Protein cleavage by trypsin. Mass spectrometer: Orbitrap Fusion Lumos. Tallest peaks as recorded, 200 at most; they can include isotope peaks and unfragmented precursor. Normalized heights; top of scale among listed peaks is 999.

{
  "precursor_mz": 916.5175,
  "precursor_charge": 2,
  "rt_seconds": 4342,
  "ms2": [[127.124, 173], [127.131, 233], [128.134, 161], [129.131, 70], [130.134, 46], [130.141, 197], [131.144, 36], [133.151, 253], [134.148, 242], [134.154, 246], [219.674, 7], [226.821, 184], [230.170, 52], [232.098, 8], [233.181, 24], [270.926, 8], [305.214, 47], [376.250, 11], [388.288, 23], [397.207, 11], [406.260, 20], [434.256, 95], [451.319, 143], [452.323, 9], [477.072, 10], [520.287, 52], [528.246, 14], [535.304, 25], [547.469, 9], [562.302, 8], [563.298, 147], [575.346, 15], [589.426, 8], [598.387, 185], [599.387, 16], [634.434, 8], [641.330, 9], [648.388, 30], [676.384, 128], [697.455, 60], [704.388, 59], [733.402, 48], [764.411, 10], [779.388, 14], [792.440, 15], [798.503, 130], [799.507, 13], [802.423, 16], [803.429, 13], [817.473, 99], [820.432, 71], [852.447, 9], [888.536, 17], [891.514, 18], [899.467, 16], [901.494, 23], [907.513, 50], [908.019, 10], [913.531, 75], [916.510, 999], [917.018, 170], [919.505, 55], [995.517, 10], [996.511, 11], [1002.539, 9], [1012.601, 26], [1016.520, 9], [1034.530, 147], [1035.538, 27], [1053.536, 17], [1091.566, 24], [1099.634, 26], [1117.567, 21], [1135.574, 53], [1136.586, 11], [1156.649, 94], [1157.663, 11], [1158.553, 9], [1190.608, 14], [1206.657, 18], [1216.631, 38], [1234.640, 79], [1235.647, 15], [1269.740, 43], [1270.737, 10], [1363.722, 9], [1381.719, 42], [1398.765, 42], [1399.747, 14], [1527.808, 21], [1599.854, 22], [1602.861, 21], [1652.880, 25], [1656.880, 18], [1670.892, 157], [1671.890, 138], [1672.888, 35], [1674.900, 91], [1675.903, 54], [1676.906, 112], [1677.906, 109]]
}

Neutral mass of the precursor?
Applying (m/z − 1.00728) × 2 yields 1831.020 Da.

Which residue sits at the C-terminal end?
The residue is lysine (K).

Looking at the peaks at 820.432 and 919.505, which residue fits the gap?
The gap amounts to 99.073; the matching residue is valine (V) at residue mass 99.068.

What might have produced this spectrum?
(+304.21)-EEIGSVDTVFK(+304.21) - confident

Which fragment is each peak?
451.319 [y1]; 598.387 [y2]; 697.455 [y3]; 798.503 [y4]; 913.531 [y5]; 1012.601 [y6]; 1099.634 [y7]; 1156.649 [y8]; 1269.740 [y9]; 1398.765 [y10]; 434.256 [b1]; 563.298 [b2]; 676.384 [b3]; 733.402 [b4]; 820.432 [b5]; 919.505 [b6]; 1034.530 [b7]; 1135.574 [b8]; 1234.640 [b9]; 1381.719 [b10]; 802.423 [b5-H2O]; 901.494 [b6-H2O]; 1016.520 [b7-H2O]; 1117.567 [b8-H2O]; 1216.631 [b9-H2O]; 406.260 [a1]; 535.304 [a2]; 648.388 [a3]; 792.440 [a5]; 891.514 [a6]; 1206.657 [a9]; 907.513 [parent-H2O 2+]; 305.214 [intact tag]; 127.124 [reporter]; 127.131 [reporter]; 128.134 [reporter]; 129.131 [reporter]; 130.134 [reporter]; 130.141 [reporter]; 131.144 [reporter]; 133.151 [reporter]; 134.148 [reporter]; 134.154 [reporter]; 452.323 [y1 isotope]; 599.387 [y2 isotope]; 799.507 [y4 isotope]; 803.429 [b5-H2O isotope]; 908.019 [parent-H2O 2+ isotope]; 1035.538 [b7 isotope]; 1136.586 [b8 isotope]; 1235.647 [b9 isotope]; 1270.737 [y9 isotope]

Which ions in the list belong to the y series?
y1, y2, y3, y4, y5, y6, y7, y8, y9 and y10.

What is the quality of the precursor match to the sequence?
Since the calculated m/z is 916.5185, the error works out to -1.1 ppm.

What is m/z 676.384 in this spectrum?
The identity of the m/z 676.384 peak is b3: the first 3 residues (EEI), charge 1+.